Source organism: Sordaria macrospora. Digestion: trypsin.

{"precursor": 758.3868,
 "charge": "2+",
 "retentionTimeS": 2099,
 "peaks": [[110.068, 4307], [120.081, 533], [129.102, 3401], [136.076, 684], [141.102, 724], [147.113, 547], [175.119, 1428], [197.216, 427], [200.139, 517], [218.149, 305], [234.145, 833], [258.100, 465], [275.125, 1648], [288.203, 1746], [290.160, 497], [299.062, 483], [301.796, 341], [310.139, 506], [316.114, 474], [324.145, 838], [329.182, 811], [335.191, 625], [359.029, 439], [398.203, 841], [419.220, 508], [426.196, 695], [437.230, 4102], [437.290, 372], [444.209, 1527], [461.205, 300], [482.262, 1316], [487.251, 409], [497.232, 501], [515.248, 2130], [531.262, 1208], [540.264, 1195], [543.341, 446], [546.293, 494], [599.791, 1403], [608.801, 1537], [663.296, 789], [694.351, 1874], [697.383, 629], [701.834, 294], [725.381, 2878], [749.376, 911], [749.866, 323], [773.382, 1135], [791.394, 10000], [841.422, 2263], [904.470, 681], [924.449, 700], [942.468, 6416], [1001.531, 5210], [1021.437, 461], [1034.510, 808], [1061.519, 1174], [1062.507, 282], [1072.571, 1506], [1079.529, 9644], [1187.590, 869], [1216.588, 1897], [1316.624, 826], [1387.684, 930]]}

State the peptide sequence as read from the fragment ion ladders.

With a charge of 2+, the precursor at m/z 758.3868 amounts to 1514.759 Da as a neutral molecule.

We read the y series from the C-terminus, starting from water plus a proton (19.018):
y1 147.113: +128.095 = K
y2 234.145: +87.032 = S
y3 335.191: +101.046 = T
y4 482.262: +147.071 = F
y6 694.351: +212.089 = a gap (could be D + P, in either order)
y7 791.394: +97.043 = P
y8 904.470: +113.076 = L/I
y9 1001.531: +97.061 = P
y10 1072.571: +71.040 = A
y11 1187.590: +115.019 = D
y12 1316.624: +129.034 = E
What remains between the final y ion and the whole peptide (MH+)? 199.14 = a gap (could be A + K, in either order)

Start at 1.007 (a proton) and follow the b series from the N-terminus:
b2 200.139: +199.132 = a gap (could be A + K, in either order)
b3 329.182: +129.043 = E
b4 444.209: +115.027 = D
b5 515.248: +71.039 = A
b7 725.381: +210.133 = a gap (could be L/I + P, in either order)
b ion 1034.510: +309.129 = an unassigned stretch

Result: [199.132]EDAPLP[212.089]FTSK, incomplete where a mass is shown. Mass does not tell L from I, so L stands for either.

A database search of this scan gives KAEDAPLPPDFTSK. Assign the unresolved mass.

199.132 Da is KA, whose residues add up to 199.132.
212.089 Da is PD, whose residues add up to 212.080.
The whole peptide comes to 1514.762 Da, against 1514.759 measured.

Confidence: 99%
Marked peaks:
m/z 147.113: y1+ +K
m/z 234.145: y2+ +S
m/z 335.191: y3+ +T
m/z 482.262: y4+ +F
m/z 694.351: y6+ +PD
m/z 791.394: y7+ +P
m/z 904.470: y8+ +L
m/z 1001.531: y9+ +P
m/z 1072.571: y10+ +A
m/z 1187.590: y11+ +D
m/z 1316.624: y12+ +E
m/z 1387.684: y13+ +A
m/z 200.139: b2+ +KA
m/z 329.182: b3+ +E
m/z 444.209: b4+ +D
m/z 515.248: b5+ +A
m/z 725.381: b7+ +PL
m/z 1034.510: b10+ +PPD
m/z 129.102: y1-H2O+
m/z 773.382: y7-H2O+
m/z 426.196: b4-H2O+
m/z 497.232: b5-H2O+
m/z 487.251: a5+
m/z 697.383: a7+
m/z 749.376: precursor-H2O++
m/z 749.866: precursor-NH3++
m/z 310.139: internal-PPD
m/z 316.114: internal-AED
m/z 461.205: internal-PDFT
m/z 120.081: imm. F